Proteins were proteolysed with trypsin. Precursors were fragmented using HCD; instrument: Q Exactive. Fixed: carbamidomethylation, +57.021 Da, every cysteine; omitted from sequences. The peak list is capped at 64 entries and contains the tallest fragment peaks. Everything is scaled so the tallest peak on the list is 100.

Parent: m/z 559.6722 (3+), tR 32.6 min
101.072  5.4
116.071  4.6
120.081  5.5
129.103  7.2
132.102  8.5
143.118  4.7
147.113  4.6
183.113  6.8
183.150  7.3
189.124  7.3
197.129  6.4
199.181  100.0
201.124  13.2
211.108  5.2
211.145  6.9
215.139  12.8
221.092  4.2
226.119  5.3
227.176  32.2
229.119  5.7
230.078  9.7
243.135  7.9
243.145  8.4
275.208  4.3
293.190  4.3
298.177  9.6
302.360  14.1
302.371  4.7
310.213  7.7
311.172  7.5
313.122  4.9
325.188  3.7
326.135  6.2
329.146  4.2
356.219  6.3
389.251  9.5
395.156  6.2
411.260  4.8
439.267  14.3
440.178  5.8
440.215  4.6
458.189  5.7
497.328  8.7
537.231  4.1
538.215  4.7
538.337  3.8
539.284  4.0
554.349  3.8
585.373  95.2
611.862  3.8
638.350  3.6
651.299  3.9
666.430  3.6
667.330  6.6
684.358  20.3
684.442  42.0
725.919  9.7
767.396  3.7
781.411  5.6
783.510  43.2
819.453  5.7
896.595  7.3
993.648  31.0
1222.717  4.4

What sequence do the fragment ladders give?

The precursor at m/z 559.6722, charge 3+, has a neutral mass of 1675.995 Da.

y ions, from the C-terminus, starting at water plus a proton (19.018):
y1 147.113: +128.095 = K
y2 275.208: +128.095 = K
y3 389.251: +114.043 = N
y5 585.373: +196.122 = maybe P + V; order not shown
y6 684.442: +99.069 = V
y7 783.510: +99.068 = V
y8 896.595: +113.085 = L/I
y9 993.648: +97.053 = P
y11 1222.717: +229.069 = maybe D + N; order not shown
From the end of the y ladder to the whole peptide (MH+): 454.29 = a gap (residues unknown)

With a proton (1.007) as the starting point, the b ladder from the N-terminus reads:
b2 227.176: +226.169 = a gap consistent with L/I + L/I
b3 356.219: +129.043 = E
b? 684.358: +328.139 = a gap (residues unknown)
b? 781.411: +97.053 = P

Between the cleavages of b 356.219 and y 1222.717, by the precursor mass: 99.07 = V

So far the sequence reads [226.169 Da]EV[229.069 Da]PLVV[196.122 Da]NKK, with masses in place of the unread parts. Each L may be isoleucine.

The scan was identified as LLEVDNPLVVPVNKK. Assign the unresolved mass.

226.169 Da is LL, whose residues add up to 226.168.
229.069 Da is DN, whose residues add up to 229.070.
196.122 Da is PV, whose residues add up to 196.121.
The peptide's calculated mass is 1675.987 Da.

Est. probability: 99%
Ion assignments: 129.103 is y(1)-H2O, 147.113 is y(1), 183.150 is int(PL-CO), 197.129 is int(VP), 199.181 is a(2), 201.124 is int(EV-CO), 211.108 is int(EV-H2O), 211.145 is int(PL), 215.139 is int(LE-CO), 227.176 is b(2), 229.119 is int(EV), 230.078 is int(DN), 243.135 is int(LE), 243.145 is int(NK), 275.208 is y(2), 293.190 is y(5)^2, 310.213 is int(PLV), 311.172 is int(PVN), 325.188 is int(NPL), 329.146 is int(VDN), 356.219 is b(3), 389.251 is y(3), 439.267 is int(PVNK), 440.215 is int(DNPL), 458.189 is int(EVDN), 497.328 is y(9)^2, 554.349 is y(10)^2, 585.373 is y(5), 611.862 is y(11)^2, 667.330 is b(6)-NH3, 684.358 is b(6), 684.442 is y(6), 725.919 is y(13)^2, 781.411 is b(7), 783.510 is y(7), 896.595 is y(8), 993.648 is y(9), 1222.717 is y(11)